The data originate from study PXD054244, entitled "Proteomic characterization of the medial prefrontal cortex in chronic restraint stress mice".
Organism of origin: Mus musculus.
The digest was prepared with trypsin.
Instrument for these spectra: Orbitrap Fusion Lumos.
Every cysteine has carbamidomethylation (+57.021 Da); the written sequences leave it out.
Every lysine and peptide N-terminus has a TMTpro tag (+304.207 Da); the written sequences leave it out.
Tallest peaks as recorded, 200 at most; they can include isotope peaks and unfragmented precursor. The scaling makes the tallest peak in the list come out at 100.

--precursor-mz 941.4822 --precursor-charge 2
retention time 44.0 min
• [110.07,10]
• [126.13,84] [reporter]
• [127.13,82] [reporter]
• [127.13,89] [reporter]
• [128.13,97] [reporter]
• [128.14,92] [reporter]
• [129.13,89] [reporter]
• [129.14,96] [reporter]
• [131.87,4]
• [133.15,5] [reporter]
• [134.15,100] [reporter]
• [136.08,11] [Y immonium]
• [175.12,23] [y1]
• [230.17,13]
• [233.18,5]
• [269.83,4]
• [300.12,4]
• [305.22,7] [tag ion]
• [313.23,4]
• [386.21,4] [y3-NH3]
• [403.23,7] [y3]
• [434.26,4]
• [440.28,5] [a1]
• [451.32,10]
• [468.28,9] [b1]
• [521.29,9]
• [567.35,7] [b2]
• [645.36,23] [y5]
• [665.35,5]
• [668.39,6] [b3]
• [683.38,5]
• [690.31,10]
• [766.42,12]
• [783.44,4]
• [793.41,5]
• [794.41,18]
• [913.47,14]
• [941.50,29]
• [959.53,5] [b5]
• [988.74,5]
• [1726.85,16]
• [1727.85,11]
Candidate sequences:
#1 YVTYQYDLELDR	99%
Chemical formula: C80[13C]7H129N17[15N]2O27
Bond coverage: 7 of 11
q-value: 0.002
Protein match: Kelch repeat and BTB domain-containing protein 2 (Kbtbd2, G3X9X1)
Observed mass: 1880.950 Da
Order taken from the database: Y4-Q5, Y6-D7, L8-E9, L10-D11